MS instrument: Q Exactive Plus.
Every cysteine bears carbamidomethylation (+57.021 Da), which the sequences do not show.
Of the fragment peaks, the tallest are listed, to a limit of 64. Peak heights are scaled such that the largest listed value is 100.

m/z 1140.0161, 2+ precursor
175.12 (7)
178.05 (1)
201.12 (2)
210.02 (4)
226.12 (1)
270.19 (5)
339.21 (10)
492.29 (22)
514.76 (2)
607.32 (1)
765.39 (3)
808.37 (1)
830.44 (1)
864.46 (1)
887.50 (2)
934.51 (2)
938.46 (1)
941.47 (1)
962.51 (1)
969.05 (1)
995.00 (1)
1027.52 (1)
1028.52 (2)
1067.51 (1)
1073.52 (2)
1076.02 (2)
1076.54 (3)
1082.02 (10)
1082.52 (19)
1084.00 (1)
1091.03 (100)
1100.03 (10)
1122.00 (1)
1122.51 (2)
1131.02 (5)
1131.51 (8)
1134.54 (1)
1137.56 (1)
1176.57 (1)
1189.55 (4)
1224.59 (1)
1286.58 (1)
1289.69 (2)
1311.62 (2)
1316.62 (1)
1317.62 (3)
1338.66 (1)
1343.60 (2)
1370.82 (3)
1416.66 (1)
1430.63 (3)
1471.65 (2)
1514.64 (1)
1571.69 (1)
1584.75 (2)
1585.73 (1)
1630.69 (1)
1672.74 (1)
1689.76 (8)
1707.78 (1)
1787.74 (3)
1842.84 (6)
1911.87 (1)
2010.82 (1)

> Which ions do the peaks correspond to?
y(1) 175.12
y(4) 492.29
y(5) 607.32
y(7) 765.39
y(8) 864.46
y(10) 1137.56
y(11) 1224.59
y(12) 1311.62
y(13) 1471.65
y(14) 1584.75
y(17) 1842.84
b(2) 270.19
b(7) 808.37
b(13) 1514.64
b(15) 1672.74
b(16) 1787.74
y(18)-H3PO4 1911.87
b(3)-H3PO4 339.21
b(12)-H3PO4 1317.62
b(13)-H3PO4 1416.66
b(16)-H3PO4 1689.76
precursor-H3PO4++ 1091.03
precursor-H2O++ 1131.02
precursor-NH3++ 1131.51
y(14) 13C 1585.73

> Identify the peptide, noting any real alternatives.
RLS[+79.9663]GSNLCSSSWVSADGFLR
Reliability: 95%